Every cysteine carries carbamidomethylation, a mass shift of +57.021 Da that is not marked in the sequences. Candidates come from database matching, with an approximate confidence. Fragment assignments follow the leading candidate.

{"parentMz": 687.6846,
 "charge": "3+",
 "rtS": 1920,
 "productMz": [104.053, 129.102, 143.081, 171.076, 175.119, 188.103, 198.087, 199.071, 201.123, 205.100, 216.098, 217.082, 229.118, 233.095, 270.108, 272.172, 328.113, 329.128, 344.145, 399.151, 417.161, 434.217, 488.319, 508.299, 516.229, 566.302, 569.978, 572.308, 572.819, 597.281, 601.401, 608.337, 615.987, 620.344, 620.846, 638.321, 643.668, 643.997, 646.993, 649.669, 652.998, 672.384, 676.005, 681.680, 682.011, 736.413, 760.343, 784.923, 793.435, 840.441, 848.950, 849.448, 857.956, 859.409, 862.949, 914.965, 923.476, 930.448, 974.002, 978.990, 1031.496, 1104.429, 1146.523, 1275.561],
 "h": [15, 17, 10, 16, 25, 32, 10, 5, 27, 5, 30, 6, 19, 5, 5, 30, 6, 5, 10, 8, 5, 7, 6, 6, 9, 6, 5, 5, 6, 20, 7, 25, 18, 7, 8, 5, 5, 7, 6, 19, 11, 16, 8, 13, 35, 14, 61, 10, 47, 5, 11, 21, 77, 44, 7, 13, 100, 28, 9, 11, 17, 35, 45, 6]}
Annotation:
y15^2+	923.476
y14^2+	857.956
y13^2+	793.435
parent-NH3^3+	682.011
a2	188.103
b2	216.098
int(LS)	201.123
y10^2+	608.337
y1	175.119
y14-NH3^2+	849.448
y16^3+	649.669
y15^3+	615.987
y11^2+	672.384
immonium M	104.053
y12^2+	736.413
parent-H2O^3+	681.680
y15-NH3^2+	914.965
y14-H2O^2+	848.950
y13-NH3^2+	784.923
b2-H2O	198.087
y16^2+	974.002
y5	601.401
y8^2+	508.299
y4	488.319
y9^2+	572.819
b3-H2O	329.128
b2-NH3	199.071
int(TM-CO)	205.100
y14^3+	572.308
int(TM)	233.095
Hits: {"NTMENQKAEREELSLLR": "99%"}
PTMs: none; Elemental formula: C84H145N27O31S; Mass error: -0.0 ppm; Protein: Coiled-coil domain-containing protein 141 (CCDC141, Q6ZP82); Taxon: Homo sapiens; Residues whose order the peaks leave open: R10-E12, S14-L16

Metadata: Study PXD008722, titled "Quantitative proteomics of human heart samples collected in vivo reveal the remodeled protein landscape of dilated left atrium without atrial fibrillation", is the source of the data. The sample was sourced from Homo sapiens. Conditions of this sample: material: right atrium biopsy; clinical group: mitral valve regurgitation; fraction: 1. The proteins were cleaved with trypsin. The spectra come from Q Exactive, and fragmentation was by HCD.